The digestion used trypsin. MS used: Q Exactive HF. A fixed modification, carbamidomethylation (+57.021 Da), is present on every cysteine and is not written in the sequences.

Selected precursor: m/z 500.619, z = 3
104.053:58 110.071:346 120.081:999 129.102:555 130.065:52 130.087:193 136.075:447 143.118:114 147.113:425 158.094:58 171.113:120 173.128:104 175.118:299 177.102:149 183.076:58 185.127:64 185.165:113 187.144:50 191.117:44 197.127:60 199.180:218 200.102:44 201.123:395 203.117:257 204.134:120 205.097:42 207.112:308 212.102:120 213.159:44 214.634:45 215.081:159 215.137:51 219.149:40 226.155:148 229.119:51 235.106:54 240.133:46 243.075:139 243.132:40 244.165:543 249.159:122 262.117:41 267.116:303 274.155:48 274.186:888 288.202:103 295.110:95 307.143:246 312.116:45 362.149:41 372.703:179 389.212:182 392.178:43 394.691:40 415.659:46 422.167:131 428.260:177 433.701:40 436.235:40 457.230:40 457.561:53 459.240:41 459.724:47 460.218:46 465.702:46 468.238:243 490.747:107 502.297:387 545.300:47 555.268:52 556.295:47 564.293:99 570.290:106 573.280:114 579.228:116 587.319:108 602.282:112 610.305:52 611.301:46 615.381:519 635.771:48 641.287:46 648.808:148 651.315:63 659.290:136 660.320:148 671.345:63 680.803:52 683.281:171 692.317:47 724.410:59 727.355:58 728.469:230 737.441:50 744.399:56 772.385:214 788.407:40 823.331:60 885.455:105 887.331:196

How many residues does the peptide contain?
Residues: 13.

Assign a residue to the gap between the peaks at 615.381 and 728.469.
The two peaks differ by 113.088; this matches leucine or isoleucine (L/I), residue mass 113.084.

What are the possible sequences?
AQKDESILIIDVR, probability 99%

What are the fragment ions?
- 158.094: y1-NH3
- 175.118: y1
- 183.076: b2-NH3
- 200.102: b2
- 274.186: y2
- 389.212: y3
- 502.297: y4
- 615.381: y5
- 641.287: b6-H2O
- 659.290: b6
- 728.469: y6
- 772.385: b7
- 885.455: b8

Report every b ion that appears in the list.
b2, b6, b7 and b8.

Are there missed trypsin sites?
1 left uncut: after K3.